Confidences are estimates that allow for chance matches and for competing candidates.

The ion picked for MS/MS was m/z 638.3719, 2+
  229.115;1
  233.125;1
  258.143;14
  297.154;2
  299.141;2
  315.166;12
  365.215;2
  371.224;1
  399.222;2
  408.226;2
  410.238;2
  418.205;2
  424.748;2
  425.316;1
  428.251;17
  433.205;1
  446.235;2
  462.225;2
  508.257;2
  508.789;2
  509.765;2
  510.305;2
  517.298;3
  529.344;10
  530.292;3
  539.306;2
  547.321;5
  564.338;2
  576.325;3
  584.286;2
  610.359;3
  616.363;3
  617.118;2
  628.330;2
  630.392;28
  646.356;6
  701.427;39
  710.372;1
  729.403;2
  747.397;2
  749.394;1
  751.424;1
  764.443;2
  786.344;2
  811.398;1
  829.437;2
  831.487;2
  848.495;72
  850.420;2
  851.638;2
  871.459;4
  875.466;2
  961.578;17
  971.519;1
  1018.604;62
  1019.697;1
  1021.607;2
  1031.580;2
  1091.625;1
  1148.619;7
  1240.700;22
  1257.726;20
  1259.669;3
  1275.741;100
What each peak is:
ion	m/z
y4	529.344
y5 +T	630.392
y6 +A	701.427
y7 +F	848.495
y7^2+	424.748
y8 +L	961.578
y9 +G	1018.604
b2 +GK(lac)	258.143
b3 +G	315.166
b4 +L	428.251
b6 +FA	646.356
b7 +T	747.397
b8 +Q	875.466
y7-NH3	831.487
b3-H2O	297.154
b4-H2O	410.238
b7-H2O	729.403
b9-NH3	971.519
precursor	1275.741
Possible peptides:
1. GK(lac)GLFATQLIR (0.90)
Mods: lactylation on K2
Calculated monoisotopic mass: 1274.7347 Da
Precursor mass error: -4.2 ppm
Bonds covered: 7 of 10
From protein: Protein-lysine N-trimethyltransferase SMYD5 (Smyd5, Q3TYX3)
Residues: 33-43
Precursor neutral mass: 1274.729 Da

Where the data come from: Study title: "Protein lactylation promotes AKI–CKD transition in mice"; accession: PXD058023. Organism: Mus musculus. The sample: material: kidney. Protease: trypsin. Acquisition instrument: timsTOF Pro. Multiply charged fragments may be listed at their singly charged m/z, since the data were charge-deconvoluted.